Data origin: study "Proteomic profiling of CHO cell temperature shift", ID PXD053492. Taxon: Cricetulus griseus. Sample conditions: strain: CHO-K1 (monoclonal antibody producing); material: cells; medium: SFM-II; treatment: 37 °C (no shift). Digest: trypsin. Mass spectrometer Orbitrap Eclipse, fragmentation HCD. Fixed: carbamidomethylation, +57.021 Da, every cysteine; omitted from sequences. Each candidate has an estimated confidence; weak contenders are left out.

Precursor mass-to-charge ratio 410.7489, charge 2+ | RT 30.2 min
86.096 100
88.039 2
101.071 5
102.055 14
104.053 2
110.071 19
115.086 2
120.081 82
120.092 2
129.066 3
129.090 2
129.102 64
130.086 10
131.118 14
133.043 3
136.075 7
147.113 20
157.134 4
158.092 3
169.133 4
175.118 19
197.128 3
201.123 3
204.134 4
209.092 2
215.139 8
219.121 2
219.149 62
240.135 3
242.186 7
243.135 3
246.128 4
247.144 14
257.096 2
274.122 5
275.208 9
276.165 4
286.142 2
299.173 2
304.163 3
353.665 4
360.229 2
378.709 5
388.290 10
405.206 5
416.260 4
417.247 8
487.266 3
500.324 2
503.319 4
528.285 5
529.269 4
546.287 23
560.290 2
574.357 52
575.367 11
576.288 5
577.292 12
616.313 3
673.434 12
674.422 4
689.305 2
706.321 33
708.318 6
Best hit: FVADLKK
ID confidence: 0.99
Mods: none
Monoisotopic mass: 819.4854 Da
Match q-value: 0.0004
Annotated peaks:
y1 147.113
y2 275.208
y3 388.290
y4 503.319
y5 574.357
b2 247.144
b5 546.287
y1-H2O 129.102
y1-NH3 130.086
b5-H2O 528.285
a2 219.149
internal LK 242.186
internal VAD 286.142
immonium L/I 86.096
immonium D 88.039
immonium F 120.081